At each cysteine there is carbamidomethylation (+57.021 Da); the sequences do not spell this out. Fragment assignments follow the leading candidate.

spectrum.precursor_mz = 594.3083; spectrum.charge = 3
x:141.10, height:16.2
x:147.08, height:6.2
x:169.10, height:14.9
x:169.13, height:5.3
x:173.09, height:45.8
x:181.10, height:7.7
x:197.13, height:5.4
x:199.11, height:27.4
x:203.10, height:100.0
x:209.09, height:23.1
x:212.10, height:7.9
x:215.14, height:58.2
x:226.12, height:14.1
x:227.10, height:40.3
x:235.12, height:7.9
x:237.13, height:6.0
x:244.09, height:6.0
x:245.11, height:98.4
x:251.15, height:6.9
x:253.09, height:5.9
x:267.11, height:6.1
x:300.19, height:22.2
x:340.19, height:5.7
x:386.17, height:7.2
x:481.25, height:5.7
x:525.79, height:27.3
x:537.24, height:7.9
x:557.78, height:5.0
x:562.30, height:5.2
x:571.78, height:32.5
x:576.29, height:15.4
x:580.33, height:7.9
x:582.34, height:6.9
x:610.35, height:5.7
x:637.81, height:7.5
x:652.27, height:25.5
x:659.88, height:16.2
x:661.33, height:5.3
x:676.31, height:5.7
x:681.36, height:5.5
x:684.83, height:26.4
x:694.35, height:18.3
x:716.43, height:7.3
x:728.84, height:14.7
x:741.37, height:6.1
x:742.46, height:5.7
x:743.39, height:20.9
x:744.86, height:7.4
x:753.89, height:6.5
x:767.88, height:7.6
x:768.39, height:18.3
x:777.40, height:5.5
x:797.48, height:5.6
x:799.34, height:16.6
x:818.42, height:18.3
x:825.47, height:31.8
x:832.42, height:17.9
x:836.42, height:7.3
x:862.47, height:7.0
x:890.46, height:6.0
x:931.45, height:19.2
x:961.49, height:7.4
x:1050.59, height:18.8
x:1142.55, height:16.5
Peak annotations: y_3 (300.19); b_2 (169.10); b_8 (931.45); b_10 (1142.55); b_10++ (571.78); b_12++ (684.83); b_13++ (741.37); b_12-NH3++ (676.31); a_2 (141.10)
Peptide matches:
1. APNLHFHNPNPEIPAL | 90%
Chemical formula: C82H121N23O22
Explained intensity: 15%
Bond coverage: 5 of 15
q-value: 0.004
From protein: Fatty acid synthase (Fasn, P19096)
Species: Mus musculus
Order not shown by the fragments: A1-P2, N3-N8, P9-N10, P11-E12, P14-L16

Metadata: Sample preparation did not include digestion with a protease. Spectra were acquired on Q Exactive.